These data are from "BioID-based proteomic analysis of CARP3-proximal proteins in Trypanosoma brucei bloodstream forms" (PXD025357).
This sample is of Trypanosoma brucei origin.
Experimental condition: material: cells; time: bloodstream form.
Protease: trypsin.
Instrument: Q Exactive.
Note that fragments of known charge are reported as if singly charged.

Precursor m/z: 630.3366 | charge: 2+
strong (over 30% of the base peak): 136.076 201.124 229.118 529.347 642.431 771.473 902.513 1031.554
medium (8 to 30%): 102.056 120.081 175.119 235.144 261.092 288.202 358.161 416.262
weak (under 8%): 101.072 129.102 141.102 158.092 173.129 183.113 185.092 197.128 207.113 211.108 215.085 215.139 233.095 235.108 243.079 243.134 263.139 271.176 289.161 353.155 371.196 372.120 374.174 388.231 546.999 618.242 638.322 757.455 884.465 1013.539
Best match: DLEMELIQLR
Assignment confidence: firm, 99%
Intensity explained: 80%
Bond coverage: 8 of 9
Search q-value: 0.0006
Protein match: Uncharacterized protein (Tb07.22O10.860, Q57XK9)
Residues: 460-469
Taxon: Trypanosoma brucei
Neutral mass: 1258.659 Da
Order taken from the database: D1-L2
Fragment assignments: [(175.12, "y1"), (288.20, "y2"), (416.26, "y3"), (529.35, "y4"), (642.43, "y5"), (771.47, "y6"), (902.51, "y7"), (1031.55, "y8"), (229.12, "b2"), (358.16, "b3"), (618.24, "b5"), (158.09, "y1-NH3"), (271.18, "y2-NH3"), (1013.54, "y8-H2O"), (211.11, "b2-H2O"), (201.12, "a2"), (215.14, "LE-CO internal"), (233.10, "EM-CO internal"), (243.08, "EM-H2O internal"), (243.13, "LE internal"), (261.09, "EM internal"), (374.17, "LEM internal"), (101.07, "immonium Q"), (102.06, "immonium E")]